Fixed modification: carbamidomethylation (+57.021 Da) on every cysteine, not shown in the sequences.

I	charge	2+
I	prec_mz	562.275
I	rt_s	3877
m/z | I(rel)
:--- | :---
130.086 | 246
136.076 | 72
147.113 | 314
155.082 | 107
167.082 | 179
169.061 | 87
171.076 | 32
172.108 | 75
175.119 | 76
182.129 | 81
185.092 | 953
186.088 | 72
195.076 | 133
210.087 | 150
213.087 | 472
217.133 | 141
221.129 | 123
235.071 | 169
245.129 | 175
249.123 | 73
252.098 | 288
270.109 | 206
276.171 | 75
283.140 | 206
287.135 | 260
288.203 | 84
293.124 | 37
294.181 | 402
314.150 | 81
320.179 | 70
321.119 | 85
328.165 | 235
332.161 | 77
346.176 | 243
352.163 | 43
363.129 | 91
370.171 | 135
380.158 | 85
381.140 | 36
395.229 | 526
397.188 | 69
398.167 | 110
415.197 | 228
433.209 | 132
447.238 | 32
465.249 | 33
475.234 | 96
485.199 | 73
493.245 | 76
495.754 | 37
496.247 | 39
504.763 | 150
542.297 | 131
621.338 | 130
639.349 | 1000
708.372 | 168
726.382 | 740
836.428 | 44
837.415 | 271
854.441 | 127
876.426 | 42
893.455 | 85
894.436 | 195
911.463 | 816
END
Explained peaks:
ion	m/z
y1+ +K	147.113
y2+ +F	294.181
y3+ +T	395.229
y4+ +F	542.297
y5+ +P	639.349
y5++	320.179
y6+ +S	726.382
y7+ +Q	854.441
y8+ +G	911.463
y9++ +P	504.763
b2+ +DP	213.087
b3+ +G	270.109
b4+ +Q	398.167
b5+ +S	485.199
y1-NH3+	130.086
y2-H2O+	276.171
y5-H2O+	621.338
y6-H2O+	708.372
y7-H2O+	836.428
y7-NH3+	837.415
y8-H2O+	893.455
y8-NH3+	894.436
y9-H2O++	495.754
y9-NH3++	496.247
b2-H2O+	195.076
b3-H2O+	252.098
b4-H2O+	380.158
b4-NH3+	381.140
a2+	185.092
a4+	370.171
PG internal	155.082
GQ internal	186.088
PF-CO internal	217.133
FT-CO internal	221.129
PF internal	245.129
FT internal	249.123
PGQ internal	283.140
SPF-H2O internal	314.150
PFT-H2O internal	328.165
SPF internal	332.161
PFT internal	346.176
SPFT internal	433.209
PFTF internal	493.245
Best match: DPGQSPFTFK
Certainty: 99%
Alternatives: none
Modifications: none | Molecular formula: C52H74N12O16 | Calculated mass: 1122.5346 Da | Matched intensity: 83% | Cleavages seen: 9 of 9 | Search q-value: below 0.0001 | Protein match: peptidylprolyl isomerase (KK1_017613, A0A151T7L8) | Position in protein: 44-53 | Measured neutral mass: 1122.535 Da | Order not shown by the fragments: none

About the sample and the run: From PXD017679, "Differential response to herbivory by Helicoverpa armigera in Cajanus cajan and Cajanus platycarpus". The material is from Cajanus cajan. The sample: material: leaf. Digestion was done with trypsin. Mass spectrometer used: Q Exactive HF.